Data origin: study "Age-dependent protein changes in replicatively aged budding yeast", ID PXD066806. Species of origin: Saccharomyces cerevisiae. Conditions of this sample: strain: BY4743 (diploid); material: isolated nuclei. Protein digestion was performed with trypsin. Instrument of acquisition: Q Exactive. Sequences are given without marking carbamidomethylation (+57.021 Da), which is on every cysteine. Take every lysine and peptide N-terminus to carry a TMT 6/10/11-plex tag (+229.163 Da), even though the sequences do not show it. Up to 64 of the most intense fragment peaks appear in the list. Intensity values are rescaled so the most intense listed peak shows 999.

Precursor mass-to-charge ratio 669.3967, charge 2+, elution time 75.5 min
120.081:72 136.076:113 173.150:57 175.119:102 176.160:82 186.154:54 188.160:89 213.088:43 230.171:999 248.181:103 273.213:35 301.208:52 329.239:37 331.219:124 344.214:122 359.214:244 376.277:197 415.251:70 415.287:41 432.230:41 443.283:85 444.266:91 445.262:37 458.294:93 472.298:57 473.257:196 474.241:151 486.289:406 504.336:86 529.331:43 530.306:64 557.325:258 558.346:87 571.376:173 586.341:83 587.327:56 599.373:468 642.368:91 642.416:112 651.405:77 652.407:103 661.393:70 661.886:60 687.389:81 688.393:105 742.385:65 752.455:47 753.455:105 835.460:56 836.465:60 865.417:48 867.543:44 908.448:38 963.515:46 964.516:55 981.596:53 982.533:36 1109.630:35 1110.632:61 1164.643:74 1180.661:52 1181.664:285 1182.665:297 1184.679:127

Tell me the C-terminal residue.
Lysine, i.e. K.

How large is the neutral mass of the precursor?
It is 1336.779 Da, since (m/z − 1.00728) × 2 gives that value.

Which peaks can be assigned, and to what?
y1 +K 376.277, y2 +Q 504.336, y3 +F 651.405, y4 +T 752.455, b1 +E 359.214, b2 +N 473.257, b3 +L 586.341, b4 +T 687.389, a1 331.219, a2 445.262, a3 558.346, immonium F 120.081, tag ion 230.171

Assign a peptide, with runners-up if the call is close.
ENLTFQK, almost certain, 98%

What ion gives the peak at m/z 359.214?
The ion b1 accounts for m/z 359.214: the first residue (E), charge 1+.

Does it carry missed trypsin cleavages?
No, none.